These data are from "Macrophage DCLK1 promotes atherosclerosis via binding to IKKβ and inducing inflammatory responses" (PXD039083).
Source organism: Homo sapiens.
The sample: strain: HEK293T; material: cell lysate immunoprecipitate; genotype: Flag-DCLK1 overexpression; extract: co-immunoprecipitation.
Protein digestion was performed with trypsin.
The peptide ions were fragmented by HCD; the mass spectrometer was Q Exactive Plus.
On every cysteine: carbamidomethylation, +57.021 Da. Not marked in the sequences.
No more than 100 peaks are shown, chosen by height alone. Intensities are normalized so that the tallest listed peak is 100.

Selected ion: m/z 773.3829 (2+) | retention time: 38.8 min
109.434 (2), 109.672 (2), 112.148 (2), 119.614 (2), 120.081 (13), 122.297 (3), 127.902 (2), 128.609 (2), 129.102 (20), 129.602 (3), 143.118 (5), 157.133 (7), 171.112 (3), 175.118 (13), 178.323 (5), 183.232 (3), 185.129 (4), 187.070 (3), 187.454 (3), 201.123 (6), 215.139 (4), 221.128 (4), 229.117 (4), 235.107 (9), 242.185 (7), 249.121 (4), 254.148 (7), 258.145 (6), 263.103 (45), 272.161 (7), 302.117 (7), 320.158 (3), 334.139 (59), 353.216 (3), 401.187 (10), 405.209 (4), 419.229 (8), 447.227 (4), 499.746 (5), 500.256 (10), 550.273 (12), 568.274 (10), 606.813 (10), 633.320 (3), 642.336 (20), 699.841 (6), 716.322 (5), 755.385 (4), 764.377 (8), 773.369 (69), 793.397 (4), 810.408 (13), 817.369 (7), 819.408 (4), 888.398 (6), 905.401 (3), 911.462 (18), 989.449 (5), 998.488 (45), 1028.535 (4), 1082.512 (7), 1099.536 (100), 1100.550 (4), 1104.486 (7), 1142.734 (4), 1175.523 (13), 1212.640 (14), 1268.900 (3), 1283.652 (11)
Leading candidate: FDAITSTNKYTER
Reliability: 0.99
Elemental formula: C67H104N18O24 | Monoisotopic mass: 1544.7471 Da | Mass error: +2.7 ppm | Backbone bonds with an ion: 10 of 12 | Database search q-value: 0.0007 | Protein match: Serine/threonine-protein kinase DCLK1 (DCLK1, O15075) | Taxon: Homo sapiens | Measured neutral mass: 1544.751 Da
Ions assigned:
y1: 175.12
y3: 405.21
y4: 568.27
y6: 810.41
y7: 911.46
y8: 998.49
y8^2: 499.75
y9: 1099.54
y9^2: 550.27
y10: 1212.64
y10^2: 606.81
y11: 1283.65
y11^2: 642.34
y12^2: 699.84
b2: 263.10
b3: 334.14
b4: 447.23
y6-NH3: 793.40
y9-NH3: 1082.51
y11-H2O^2: 633.32
a2: 235.11
a4: 419.23
precursor-H2O^2: 764.38
internal AI-CO: 157.13
internal AI: 185.13
internal DA: 187.07
internal IT: 215.14
Imm-F: 120.08